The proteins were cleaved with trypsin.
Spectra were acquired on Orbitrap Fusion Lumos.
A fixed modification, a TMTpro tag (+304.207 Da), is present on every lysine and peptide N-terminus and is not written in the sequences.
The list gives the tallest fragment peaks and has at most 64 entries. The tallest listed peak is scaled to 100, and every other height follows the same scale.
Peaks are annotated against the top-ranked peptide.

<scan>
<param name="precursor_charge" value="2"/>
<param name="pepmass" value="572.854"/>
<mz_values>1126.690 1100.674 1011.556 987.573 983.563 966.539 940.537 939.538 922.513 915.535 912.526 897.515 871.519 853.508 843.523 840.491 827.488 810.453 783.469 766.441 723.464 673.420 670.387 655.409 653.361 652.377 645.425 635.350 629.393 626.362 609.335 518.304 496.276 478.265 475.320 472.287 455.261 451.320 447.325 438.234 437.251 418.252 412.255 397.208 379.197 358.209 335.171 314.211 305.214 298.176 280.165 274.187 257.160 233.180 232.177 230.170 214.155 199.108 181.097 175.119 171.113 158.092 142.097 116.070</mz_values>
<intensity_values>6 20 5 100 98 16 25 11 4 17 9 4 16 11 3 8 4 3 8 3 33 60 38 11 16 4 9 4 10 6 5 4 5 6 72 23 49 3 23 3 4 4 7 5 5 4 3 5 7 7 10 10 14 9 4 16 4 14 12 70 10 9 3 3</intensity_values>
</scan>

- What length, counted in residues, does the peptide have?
  Peptide length = 8 residues.

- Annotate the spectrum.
  175.119 y1, 274.187 y2, 472.287 y4, 670.387 y6, 783.469 y7, 475.320 b2, 673.420 b4, 871.519 b6, 158.092 y1-NH3, 257.160 y2-NH3, 358.209 y3-NH3, 455.261 y4-NH3, 652.377 y6-H2O, 653.361 y6-NH3, 766.441 y7-NH3, 655.409 b4-H2O, 853.508 b6-H2O, 447.325 a2, 645.425 a4, 843.523 a6, 171.113 int(PT-CO), 181.097 int(PT-H2O), 199.108 int(PT), 280.165 int(PTV-H2O), 298.176 int(PTV), 397.208 int(PTPT), 496.276 int(PTPTV), 305.214 tag ion

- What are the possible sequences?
  GLPTPTVR, highly likely

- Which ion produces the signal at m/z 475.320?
  m/z 475.320 represents b2, namely the first 2 residues (GL), charge 1+.

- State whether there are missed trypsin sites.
  Missed cleavages: none.

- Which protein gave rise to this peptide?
  Basal cell adhesion molecule (Bcam, Q9R069), residues 382 to 389.